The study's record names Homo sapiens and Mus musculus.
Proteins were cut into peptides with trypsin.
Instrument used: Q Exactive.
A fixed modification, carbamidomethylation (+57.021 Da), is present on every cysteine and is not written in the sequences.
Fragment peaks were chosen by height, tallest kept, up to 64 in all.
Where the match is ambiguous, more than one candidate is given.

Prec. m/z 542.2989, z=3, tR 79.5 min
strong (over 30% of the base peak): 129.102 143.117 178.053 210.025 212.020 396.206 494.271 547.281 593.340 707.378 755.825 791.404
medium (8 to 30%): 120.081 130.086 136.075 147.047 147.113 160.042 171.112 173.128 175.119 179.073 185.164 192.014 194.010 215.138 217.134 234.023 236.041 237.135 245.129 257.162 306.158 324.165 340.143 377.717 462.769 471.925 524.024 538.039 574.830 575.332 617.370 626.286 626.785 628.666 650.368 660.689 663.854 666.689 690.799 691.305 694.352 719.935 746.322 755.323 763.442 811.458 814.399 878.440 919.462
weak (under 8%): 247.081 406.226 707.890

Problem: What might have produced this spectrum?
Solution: VHSVAVIGAPFSQGQK (confidence 0.99)

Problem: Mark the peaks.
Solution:
ion	m/z
immonium F	120.081
y1-H2O+	129.102
y1-NH3+	130.086
y1+	147.113
b2+	237.135
y2-H2O+	257.162
b3-H2O+	306.158
b3+	324.165
y7++	396.206
b5+	494.271
y5+	547.281
b6-H2O+	575.332
b6+	593.340
y6+	694.352
b8+	763.442
y7+	791.404
y9+	919.462